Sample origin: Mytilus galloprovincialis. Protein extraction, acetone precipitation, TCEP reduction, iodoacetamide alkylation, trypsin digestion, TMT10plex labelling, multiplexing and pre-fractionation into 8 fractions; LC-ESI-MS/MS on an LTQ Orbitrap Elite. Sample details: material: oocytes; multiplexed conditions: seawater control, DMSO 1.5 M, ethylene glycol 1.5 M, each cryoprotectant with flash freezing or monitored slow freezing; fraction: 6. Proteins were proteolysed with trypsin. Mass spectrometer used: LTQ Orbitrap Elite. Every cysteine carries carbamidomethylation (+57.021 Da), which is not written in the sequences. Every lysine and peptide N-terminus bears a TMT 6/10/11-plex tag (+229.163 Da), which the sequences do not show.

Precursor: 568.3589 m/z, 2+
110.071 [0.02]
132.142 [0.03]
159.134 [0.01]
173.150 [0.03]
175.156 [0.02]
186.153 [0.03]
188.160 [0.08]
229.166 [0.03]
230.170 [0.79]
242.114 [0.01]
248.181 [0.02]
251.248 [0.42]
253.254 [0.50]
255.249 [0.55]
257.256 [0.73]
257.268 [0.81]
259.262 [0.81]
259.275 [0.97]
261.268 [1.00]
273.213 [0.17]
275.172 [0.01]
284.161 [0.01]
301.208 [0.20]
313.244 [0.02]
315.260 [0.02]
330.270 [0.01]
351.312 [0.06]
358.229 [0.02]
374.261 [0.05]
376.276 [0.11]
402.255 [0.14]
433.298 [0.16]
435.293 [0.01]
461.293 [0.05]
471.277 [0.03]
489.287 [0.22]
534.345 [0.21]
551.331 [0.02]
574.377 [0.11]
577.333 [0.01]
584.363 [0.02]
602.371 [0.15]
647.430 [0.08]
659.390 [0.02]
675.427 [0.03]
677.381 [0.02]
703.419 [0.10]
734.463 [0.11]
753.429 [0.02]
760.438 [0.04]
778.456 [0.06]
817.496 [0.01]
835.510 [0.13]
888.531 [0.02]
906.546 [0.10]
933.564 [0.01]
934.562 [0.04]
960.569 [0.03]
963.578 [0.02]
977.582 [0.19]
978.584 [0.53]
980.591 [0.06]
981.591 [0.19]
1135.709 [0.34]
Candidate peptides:
1. ATSLTGK: 99%
PTMs: only the fixed ones; Bonds covered: 6 of 6; Residues the ladder does not order: none
Assignments:
| m/z | ion |
|---|---|
| 230.170 | tag ion |
| 1135.709 | precursor |
| 489.287 | b3 |
| 534.345 | y3 |
| 301.208 | b1 |
| 273.213 | a1 |
| 433.298 | y2 |
| 602.371 | b4 |
| 402.255 | b2 |
| 835.510 | y6 |
| 376.276 | y1 |
| 574.377 | a4 |
| 734.463 | y5 |
| 703.419 | b5 |
| 647.430 | y4 |
| 461.293 | a3 |
| 374.261 | a2 |
| 760.438 | b6 |
| 675.427 | a5 |
| 471.277 | b3-H2O |
| 584.363 | b4-H2O |
| 817.496 | y6-H2O |